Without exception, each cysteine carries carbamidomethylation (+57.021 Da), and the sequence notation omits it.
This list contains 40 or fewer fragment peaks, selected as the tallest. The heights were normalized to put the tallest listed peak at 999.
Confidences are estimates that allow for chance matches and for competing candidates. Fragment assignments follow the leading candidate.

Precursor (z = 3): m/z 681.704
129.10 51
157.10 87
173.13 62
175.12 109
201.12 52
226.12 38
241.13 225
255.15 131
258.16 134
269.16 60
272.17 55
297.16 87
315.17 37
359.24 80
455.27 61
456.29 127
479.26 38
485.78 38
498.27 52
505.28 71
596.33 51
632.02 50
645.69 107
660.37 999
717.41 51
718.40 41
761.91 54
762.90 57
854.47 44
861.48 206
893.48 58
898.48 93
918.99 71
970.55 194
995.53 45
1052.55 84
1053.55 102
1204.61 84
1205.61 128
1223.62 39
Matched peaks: 175.12 [y1], 241.13 [b2-NH3], 255.15 [y2-NH3], 258.16 [b2], 272.17 [y2], 456.29 [y4], 485.78 [y9++], 660.37 [parent-CH4SO+++], 717.41 [y6], 861.48 [y16-CH4SO++], 893.48 [y16++], 970.55 [y9]
Sequence: TRPQM(+15.99)STVRPGVFNALPR
Confidence: probable
Molecular formula: C88H147N29O25S
Calculated monoisotopic mass: 2042.0844 Da
Matched intensity: 56%
Bond coverage: 6 of 17
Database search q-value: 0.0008
Observed mass: 2042.090 Da
Order not fixed by the main ion series: T1-R2, P3-R9, P10-V12, F13-N14, A15-L16

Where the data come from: Conditions of this sample: organism: Clostridium kluyveri-dominated enrichment culture; material: cell pellet; medium: mineral medium. Proteolysis: trypsin. Peptides were fragmented with HCD and the spectra were recorded on Q Exactive.